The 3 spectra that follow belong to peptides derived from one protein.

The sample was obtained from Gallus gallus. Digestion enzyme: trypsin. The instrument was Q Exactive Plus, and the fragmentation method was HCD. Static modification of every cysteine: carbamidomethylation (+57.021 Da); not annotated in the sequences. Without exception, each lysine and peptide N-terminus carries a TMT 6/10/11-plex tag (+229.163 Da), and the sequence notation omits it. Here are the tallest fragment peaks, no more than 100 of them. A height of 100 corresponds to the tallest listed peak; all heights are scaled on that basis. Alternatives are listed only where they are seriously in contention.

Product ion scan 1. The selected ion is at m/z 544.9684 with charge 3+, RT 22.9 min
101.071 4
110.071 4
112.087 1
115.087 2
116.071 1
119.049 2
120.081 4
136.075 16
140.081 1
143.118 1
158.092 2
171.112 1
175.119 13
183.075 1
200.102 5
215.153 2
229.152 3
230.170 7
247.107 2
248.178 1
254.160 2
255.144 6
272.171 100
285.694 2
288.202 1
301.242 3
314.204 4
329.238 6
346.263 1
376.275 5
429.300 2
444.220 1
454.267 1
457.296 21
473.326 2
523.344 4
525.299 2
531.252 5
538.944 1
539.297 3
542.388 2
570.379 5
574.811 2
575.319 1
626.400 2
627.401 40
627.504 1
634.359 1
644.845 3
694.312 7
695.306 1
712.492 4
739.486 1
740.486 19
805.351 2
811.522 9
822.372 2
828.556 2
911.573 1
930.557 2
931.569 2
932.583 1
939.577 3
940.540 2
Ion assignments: 101.071 -> Imm-Q, 112.087 -> Imm-R-NH3, 136.075 -> Imm-Y, 143.118 -> internal-IG-CO, 158.092 -> y(1)-NH3, 171.112 -> internal-IG, 175.119 -> y(1), 200.102 -> internal-AQ, 230.170 -> cleaved tag, 254.160 -> y(2)-H2O, 255.144 -> y(2)-NH3, 272.171 -> y(2), 301.242 -> a(1), 329.238 -> b(1), 429.300 -> a(2), 444.220 -> y(4), 457.296 -> b(2), 531.252 -> y(5), 539.297 -> prec-NH3+++, 542.388 -> a(3), 570.379 -> b(3), 627.401 -> b(4), 694.312 -> y(6), 712.492 -> a(5), 740.486 -> b(5), 805.351 -> y(7)-NH3, 811.522 -> b(6), 822.372 -> y(7), 939.577 -> b(7)
Proposed sequence: VQIGLAQYSGDPR - high, 99%

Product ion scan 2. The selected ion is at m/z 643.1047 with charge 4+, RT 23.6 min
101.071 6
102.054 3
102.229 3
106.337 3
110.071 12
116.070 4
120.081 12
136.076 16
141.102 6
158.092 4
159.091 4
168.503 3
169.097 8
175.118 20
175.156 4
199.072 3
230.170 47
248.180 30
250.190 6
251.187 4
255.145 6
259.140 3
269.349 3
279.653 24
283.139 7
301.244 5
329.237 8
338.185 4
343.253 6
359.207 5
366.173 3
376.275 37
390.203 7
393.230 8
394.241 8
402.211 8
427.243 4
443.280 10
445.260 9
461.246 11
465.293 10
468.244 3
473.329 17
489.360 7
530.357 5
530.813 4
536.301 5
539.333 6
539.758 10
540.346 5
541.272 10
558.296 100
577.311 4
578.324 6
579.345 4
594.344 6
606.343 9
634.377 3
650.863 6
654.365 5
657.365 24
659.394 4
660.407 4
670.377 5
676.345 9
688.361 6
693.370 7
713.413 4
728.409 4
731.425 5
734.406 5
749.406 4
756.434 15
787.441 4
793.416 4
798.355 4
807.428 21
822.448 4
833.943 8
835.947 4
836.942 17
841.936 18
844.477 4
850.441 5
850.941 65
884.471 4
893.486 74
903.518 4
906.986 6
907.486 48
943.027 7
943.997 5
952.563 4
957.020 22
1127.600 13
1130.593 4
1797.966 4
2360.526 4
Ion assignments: 102.054 -> Imm-E, 136.076 -> Imm-Y, 141.102 -> internal-PA-CO, 158.092 -> y(1)-NH3, 169.097 -> internal-PA, 175.118 -> y(1), 230.170 -> cleaved tag, 259.140 -> y(2)-NH3, 279.653 -> y(5)++, 283.139 -> internal-PAN, 301.244 -> a(1), 329.237 -> b(1), 443.280 -> b(2), 461.246 -> y(4), 541.272 -> y(5)-NH3, 558.296 -> y(5), 606.343 -> b(3), 650.863 -> b(10)++, 657.365 -> y(6), 676.345 -> b(4)-NH3, 693.370 -> b(4), 756.434 -> y(7), 807.428 -> b(13)++, 833.943 -> y(16)++, 841.936 -> b(14)-H2O++, 850.941 -> b(14)++, 903.518 -> b(6), 907.486 -> b(15)++, 957.020 -> b(16)++, 1127.600 -> b(9)-NH3
Proposed sequence: VNYSPLSGPRPSESIVVPANTR - high, 99%

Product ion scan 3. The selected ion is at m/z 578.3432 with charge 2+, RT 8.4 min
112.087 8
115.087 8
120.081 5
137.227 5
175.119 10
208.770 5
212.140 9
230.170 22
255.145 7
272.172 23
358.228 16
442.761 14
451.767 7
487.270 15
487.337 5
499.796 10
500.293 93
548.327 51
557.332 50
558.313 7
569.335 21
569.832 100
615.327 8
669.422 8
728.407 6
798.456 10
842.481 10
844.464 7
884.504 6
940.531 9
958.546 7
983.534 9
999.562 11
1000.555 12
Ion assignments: 112.087 -> Imm-R-NH3, 175.119 -> y(1), 230.170 -> cleaved tag, 255.145 -> y(2)-NH3, 272.172 -> y(2), 358.228 -> b(1), 442.761 -> b(6)++, 487.270 -> b(2), 558.313 -> b(3), 569.335 -> prec-H2O++, 569.832 -> prec-NH3++, 615.327 -> b(4), 669.422 -> y(6), 728.407 -> b(5), 798.456 -> y(7), 884.504 -> b(6)
Proposed sequence: QEAGLRPR - high, 99%

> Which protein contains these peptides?
Collagen alpha-1(XII) chain (COL12A1, P13944).